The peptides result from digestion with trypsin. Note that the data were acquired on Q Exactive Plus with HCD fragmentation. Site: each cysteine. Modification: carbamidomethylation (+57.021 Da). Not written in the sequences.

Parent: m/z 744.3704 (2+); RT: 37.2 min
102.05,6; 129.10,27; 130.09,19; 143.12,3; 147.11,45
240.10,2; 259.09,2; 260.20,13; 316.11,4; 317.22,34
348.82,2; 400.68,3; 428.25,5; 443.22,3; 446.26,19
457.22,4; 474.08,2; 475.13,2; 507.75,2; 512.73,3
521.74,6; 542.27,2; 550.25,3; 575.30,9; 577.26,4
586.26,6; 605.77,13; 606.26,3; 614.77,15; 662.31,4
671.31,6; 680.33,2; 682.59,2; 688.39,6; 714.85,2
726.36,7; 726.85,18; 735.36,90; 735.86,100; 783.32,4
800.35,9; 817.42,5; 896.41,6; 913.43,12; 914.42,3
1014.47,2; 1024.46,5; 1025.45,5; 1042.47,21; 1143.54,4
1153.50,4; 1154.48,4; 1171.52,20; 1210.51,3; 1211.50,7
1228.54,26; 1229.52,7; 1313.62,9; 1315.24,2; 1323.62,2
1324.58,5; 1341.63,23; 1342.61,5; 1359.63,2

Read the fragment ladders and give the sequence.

The precursor m/z of 744.3704 at charge 2+ translates to a neutral mass of 1486.726 Da.

Reading from the C-terminal end, the y series starts at water plus a proton (19.018):
y1 147.11: +128.09 = K
y2 260.20: +113.09 = L/I
y3 317.22: +57.02 = G
y4 446.26: +129.04 = E
y5 575.30: +129.04 = E
y6 688.39: +113.09 = L/I
y7 817.42: +129.03 = E
The whole peptide (MH+) lies 670.31 above the last y ion, matching an unassigned stretch

From the N-terminus, the b series, with one proton (1.007) as its origin:
b? 542.27: +541.26 = an unassigned stretch
b? 671.31: +129.04 = E
b? 800.35: +129.04 = E
b? 913.43: +113.08 = L/I
b? 1042.47: +129.04 = E
b? 1171.52: +129.05 = E
b? 1228.54: +57.02 = G
b? 1341.63: +113.09 = L/I
Whole peptide (MH+, less water) minus the last b ion: 128.09 = K

These steps get as far as {541.26}EELEEGLK, leaving the gaps open. Leu and Ile weigh the same, so both are written L.

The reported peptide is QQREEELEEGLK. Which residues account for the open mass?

541.26 Da is QQRE, whose residues add up to 541.261.
The whole peptide comes to 1486.726 Da, against 1486.726 measured.

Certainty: 0.99
Identified fragments:
  102.05 imm(E)
  129.10 y1-H2O
  130.09 y1-NH3
  147.11 y1
  240.10 b2-NH3
  259.09 internal EE
  260.20 y2
  316.11 internal EEG
  317.22 y3
  400.68 b6 2+
  428.25 y4-H2O
  446.26 y4
  457.22 b7 2+
  512.73 b8-H2O 2+
  521.74 b8 2+
  542.27 b4
  575.30 y5
  577.26 b9-H2O 2+
  586.26 b9 2+
  605.77 b10-H2O 2+
  606.26 b10-NH3 2+
  614.77 b10 2+
  662.31 b11-H2O 2+
  671.31 b5
  680.33 y11 2+
  688.39 y6
  735.36 parent-H2O 2+
  735.86 parent-NH3 2+
  783.32 b6-NH3
  800.35 b6
  817.42 y7
  896.41 b7-NH3
  913.43 b7
  1024.46 b8-H2O
  1025.45 b8-NH3
  1042.47 b8
  1153.50 b9-H2O
  1154.48 b9-NH3
  1171.52 b9
  1210.51 b10-H2O
  1211.50 b10-NH3
  1228.54 b10
  1313.62 a11
  1323.62 b11-H2O
  1324.58 b11-NH3
  1341.63 b11